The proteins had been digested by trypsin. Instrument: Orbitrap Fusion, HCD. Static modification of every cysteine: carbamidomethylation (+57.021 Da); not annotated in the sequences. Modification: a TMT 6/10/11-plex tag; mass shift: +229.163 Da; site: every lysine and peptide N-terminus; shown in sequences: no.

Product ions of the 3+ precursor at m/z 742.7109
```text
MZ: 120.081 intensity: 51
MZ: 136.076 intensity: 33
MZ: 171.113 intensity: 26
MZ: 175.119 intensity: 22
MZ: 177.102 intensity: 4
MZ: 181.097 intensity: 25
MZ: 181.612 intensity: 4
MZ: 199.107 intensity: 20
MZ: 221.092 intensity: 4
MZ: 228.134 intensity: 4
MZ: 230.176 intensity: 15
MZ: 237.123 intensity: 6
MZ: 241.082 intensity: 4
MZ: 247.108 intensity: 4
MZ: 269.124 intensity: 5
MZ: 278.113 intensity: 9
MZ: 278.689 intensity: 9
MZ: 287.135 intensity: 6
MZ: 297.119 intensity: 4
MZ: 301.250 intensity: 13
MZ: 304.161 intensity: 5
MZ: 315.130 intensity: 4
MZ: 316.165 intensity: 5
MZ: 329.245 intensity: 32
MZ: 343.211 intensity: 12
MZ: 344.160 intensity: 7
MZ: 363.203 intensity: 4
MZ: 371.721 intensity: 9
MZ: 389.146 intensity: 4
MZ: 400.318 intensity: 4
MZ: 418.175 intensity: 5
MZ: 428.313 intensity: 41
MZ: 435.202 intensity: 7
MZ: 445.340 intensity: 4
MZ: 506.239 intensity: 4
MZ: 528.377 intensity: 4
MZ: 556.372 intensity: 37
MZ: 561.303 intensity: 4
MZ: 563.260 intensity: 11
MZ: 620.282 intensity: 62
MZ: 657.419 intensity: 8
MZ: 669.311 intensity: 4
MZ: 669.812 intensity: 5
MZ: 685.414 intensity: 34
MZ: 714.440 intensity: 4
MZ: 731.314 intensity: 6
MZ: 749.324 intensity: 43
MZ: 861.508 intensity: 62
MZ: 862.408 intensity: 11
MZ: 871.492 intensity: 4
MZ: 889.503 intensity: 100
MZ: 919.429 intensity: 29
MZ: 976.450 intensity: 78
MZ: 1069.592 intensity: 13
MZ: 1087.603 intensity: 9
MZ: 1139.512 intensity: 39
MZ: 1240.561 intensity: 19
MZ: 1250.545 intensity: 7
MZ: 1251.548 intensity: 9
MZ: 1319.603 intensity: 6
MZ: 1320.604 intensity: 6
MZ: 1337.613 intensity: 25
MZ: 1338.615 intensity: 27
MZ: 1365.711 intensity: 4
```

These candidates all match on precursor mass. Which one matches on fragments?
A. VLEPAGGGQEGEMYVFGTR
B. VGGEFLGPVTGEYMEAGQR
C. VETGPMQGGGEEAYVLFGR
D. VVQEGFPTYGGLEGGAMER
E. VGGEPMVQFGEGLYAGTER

Answer: D
Match counts for b and y ions: 2 for A, 6 for B, 2 for C, 17 for D and 3 for E.

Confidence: confident
Interpreted peaks:
- y1, 175.119
- y2, 304.161
- y3, 435.202
- y4, 506.239
- y5, 563.260
- y6, 620.282
- y7, 749.324
- y8, 862.408
- y9, 919.429
- y10, 976.450
- y11, 1139.512
- y12, 1240.561
- y13, 1337.613
- y13^2, 669.311
- b4, 685.414
- b6, 889.503
- b8, 1087.603
- y2-NH3, 287.135
- y3-NH3, 418.175
- y7-H2O, 731.314
- y13-H2O, 1319.603
- b6-H2O, 871.492
- b8-H2O, 1069.592
- a6, 861.508
- internal-GL, 171.113
- internal-PT-H2O, 181.097
- internal-PT, 199.107
- internal-YG, 221.092
- internal-VQ, 228.134
- internal-YGG, 278.113
- internal-QEG-H2O, 297.119
- internal-QEG, 315.130
- internal-GAME, 389.146
- imm F, 120.081
- imm Y, 136.076
- y13^2 isotope, 669.812
- y13-H2O isotope, 1320.604
- y13 isotope, 1338.615